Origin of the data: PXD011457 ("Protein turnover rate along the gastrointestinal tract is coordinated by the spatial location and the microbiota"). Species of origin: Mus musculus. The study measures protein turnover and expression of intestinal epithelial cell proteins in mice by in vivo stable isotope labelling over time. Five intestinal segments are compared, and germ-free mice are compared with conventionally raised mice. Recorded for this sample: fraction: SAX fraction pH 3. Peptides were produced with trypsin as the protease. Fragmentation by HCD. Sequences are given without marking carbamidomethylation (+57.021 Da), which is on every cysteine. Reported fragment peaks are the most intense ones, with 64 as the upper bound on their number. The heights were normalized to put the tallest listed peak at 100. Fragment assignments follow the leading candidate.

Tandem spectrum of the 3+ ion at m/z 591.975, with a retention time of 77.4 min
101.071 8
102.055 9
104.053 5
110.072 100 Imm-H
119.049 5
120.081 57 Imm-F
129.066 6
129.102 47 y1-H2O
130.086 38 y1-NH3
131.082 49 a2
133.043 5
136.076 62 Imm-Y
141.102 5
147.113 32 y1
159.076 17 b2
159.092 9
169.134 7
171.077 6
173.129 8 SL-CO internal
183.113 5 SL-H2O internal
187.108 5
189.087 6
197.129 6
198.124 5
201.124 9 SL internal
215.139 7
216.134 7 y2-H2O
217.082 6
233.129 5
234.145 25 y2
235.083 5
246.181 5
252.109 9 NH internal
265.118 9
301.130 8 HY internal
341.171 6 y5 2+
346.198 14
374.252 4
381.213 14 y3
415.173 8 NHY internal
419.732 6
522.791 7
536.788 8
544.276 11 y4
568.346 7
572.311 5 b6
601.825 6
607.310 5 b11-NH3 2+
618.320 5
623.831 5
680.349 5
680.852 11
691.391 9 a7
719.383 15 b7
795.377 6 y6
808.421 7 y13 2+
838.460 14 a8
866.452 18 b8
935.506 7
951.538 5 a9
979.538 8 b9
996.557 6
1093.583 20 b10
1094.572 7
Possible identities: {"SASLRGFFLNHYFSK": "very high"}
Mods: none
Explained intensity: 74%
Protein match: Prostaglandin reductase-3 (Ptgr3, Q8BGC4)
Observed mass: 1772.903 Da
Order taken from the database: S1-A2, S3-G6